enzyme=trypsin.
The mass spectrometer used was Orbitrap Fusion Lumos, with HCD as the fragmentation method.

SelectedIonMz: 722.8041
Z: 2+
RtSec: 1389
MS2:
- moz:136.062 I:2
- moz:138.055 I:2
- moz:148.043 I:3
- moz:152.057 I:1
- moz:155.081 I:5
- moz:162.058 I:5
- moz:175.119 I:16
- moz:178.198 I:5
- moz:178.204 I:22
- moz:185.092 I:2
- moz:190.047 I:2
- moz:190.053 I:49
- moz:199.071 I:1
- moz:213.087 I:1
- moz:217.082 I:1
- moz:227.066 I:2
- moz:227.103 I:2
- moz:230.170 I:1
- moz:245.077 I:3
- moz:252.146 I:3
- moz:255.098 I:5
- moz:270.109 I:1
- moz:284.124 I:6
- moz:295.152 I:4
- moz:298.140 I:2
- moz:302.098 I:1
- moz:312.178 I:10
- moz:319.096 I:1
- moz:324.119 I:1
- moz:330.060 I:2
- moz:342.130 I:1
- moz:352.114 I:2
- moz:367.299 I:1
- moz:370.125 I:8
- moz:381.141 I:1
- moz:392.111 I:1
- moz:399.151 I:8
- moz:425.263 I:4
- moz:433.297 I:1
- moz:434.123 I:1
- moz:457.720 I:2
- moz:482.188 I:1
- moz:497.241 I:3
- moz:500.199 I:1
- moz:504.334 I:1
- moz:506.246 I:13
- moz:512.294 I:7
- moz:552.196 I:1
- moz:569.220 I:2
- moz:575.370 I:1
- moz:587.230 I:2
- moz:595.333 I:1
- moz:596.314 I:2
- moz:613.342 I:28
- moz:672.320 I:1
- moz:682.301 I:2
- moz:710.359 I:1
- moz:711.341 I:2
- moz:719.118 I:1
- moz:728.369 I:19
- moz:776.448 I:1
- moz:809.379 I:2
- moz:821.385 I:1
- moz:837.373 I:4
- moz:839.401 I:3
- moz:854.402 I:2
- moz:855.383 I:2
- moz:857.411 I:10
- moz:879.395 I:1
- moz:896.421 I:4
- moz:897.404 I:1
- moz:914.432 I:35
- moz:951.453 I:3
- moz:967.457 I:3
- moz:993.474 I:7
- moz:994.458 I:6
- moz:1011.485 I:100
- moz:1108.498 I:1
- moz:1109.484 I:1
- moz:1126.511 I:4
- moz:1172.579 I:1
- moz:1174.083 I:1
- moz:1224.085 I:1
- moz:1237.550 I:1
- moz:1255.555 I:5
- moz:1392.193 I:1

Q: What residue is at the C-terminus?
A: Arginine, R.

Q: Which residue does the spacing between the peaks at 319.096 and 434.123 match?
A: The interval measures 115.027 and matches aspartate (D), residue mass 115.027.

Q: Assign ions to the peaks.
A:
m/z 155.081: internal PG
m/z 162.058: a1
m/z 175.119: y1
m/z 185.092: internal DP-CO
m/z 190.053: b1
m/z 199.071: internal DT-H2O
m/z 213.087: internal DP
m/z 217.082: internal DT
m/z 227.066: internal ED-H2O
m/z 245.077: internal ED
m/z 255.098: b2-CH4SO
m/z 270.109: internal DPG
m/z 284.124: internal PGE
m/z 295.152: y2-NH3
m/z 302.098: internal GED
m/z 312.178: y2
m/z 319.096: b2
m/z 324.119: internal EDP-H2O
m/z 342.130: internal EDP
m/z 370.125: b3-CH4SO
m/z 399.151: internal EDPG
m/z 425.263: y3
m/z 434.123: b3
m/z 457.720: y8^2+
m/z 497.241: y9-H2O^2+
m/z 500.199: internal PGEDT
m/z 506.246: y9^2+
m/z 512.294: y4
m/z 587.230: internal PGEDTS
m/z 595.333: y5-H2O
m/z 596.314: y5-NH3
m/z 613.342: y5
m/z 710.359: y6-H2O
m/z 711.341: y6-NH3
m/z 728.369: y6
m/z 839.401: y7-H2O
m/z 857.411: y7
m/z 896.421: y8-H2O
m/z 897.404: y8-NH3
m/z 914.432: y8
m/z 993.474: y9-H2O
m/z 994.458: y9-NH3
m/z 1011.485: y9
m/z 1108.498: y10-H2O
m/z 1109.484: y10-NH3
m/z 1126.511: y10
m/z 1237.550: y11-H2O
m/z 1255.555: y11

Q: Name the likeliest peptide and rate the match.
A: (ac)-M(ox)EDPGEDTSIHR (0.99)